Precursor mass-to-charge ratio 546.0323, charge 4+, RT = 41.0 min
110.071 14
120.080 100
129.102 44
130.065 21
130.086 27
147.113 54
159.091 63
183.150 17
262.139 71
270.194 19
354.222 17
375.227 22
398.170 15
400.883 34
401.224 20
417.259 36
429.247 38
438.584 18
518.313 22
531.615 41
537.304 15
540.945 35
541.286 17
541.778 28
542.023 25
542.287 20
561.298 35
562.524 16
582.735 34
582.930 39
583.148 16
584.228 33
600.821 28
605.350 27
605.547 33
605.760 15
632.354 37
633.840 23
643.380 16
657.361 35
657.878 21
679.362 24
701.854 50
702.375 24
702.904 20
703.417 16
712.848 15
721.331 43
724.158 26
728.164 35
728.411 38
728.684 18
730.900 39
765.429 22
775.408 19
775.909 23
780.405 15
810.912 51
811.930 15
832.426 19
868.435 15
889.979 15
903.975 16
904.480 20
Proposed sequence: RIFTNFHRQLFC[Carbamidomethyl]WIDK
Confidence: 50%
Lower-ranked matches: RLFTNFHRQLFC[Carbamidomethyl]WLDK 50%
Precursor neutral mass: 2180.100 Da
Fragment annotation (top candidate): 120.080 (Imm-F) | 262.139 (y2) | 159.091 (Imm-W) | 147.113 (y1) | 810.912 (b12²⁺) | 701.854 (y10²⁺) | 129.102 (y1-H2O) | 721.331 (y5) | 730.900 (b11²⁺) | 632.354 (b5) | 417.259 (b3) | 657.361 (b10²⁺) | 561.298 (y4) | 540.945 (b12³⁺) | 400.883 (b9³⁺) | 541.778 (precursor-NH3⁴⁺) | 600.821 (b9²⁺) | 130.086 (y1-NH3) | 542.023 (precursor-NH3⁴⁺ M+1) | 518.313 (b4) | 375.227 (y3) | 270.194 (b2) | 438.584 (b10³⁺) | 110.071 (Imm-H)

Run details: Source species: Homo sapiens. The enzyme used for digestion was trypsin. MS/MS fragmentation: HCD.